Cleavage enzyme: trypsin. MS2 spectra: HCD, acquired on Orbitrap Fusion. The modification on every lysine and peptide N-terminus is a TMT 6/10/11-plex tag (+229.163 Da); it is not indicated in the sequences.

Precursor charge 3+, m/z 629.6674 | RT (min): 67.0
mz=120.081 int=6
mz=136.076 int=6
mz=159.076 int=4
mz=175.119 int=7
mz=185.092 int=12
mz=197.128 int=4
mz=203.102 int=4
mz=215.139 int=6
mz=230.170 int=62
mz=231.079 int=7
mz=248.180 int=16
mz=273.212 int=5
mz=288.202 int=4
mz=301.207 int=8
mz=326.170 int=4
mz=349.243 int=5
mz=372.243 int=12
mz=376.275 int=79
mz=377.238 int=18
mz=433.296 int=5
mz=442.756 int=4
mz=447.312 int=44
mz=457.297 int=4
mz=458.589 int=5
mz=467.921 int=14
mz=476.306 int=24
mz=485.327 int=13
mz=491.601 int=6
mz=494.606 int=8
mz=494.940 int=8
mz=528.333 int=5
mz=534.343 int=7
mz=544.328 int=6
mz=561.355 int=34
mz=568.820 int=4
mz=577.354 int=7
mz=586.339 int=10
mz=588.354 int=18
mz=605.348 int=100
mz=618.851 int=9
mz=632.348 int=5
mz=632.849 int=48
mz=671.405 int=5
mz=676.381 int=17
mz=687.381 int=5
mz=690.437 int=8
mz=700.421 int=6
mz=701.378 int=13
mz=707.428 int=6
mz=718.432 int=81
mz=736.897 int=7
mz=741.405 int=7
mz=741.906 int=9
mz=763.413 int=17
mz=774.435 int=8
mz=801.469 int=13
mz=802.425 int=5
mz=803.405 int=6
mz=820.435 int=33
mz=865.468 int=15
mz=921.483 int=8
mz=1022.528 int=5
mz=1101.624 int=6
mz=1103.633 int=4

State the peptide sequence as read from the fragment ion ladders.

The precursor has m/z 629.6674 and charge 3+, which gives a neutral mass of 1885.980 Da.

From a start of water plus a proton (19.018), the y ions read from the C-terminal end:
y1 376.275: +357.257 = K(+229.16)
y2 447.312: +71.037 = A
y3 561.355: +114.043 = N
y4 676.381: +115.026 = D
y5 763.413: +87.032 = S
y6 820.435: +57.022 = G
y7 921.483: +101.048 = T
y8 1022.528: +101.045 = T
Last y -> MH+ (whole peptide): 864.46 = unidentified residues

With a proton (1.007) as the starting point, the b ladder from the N-terminus reads:
b1 377.238: +376.231 = F with the terminal +229.16
b2 476.306: +99.068 = V
b3 605.348: +129.042 = E
b4 718.432: +113.084 = L/I
b5 865.468: +147.036 = M(+15.99)

The matching peptide is FVELM[+15.9949]TTGSDNAK; 1885.986 Da is its calculated mass. The mass differences alone cannot distinguish L from I.

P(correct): 99%
Matched peaks: b3 605.35 | b4 718.43 | y1 376.28 | whole tag 230.17 | y2 447.31 | y3 561.36 | y6 820.44 | b2 476.31 | b1 377.24 | y4 676.38 | y5 763.41 | b5 865.47 | b5-64 801.47 | internal TT-18 185.09 | a4 690.44 | y7 921.48 | a3 577.35 | b4-18 700.42 | y3-17 544.33 | imm(F) 120.08 | y6-17 803.41 | y8 1022.53 | y6-18 802.43 | a1 349.24 | internal TG 159.08 | internal TT 203.10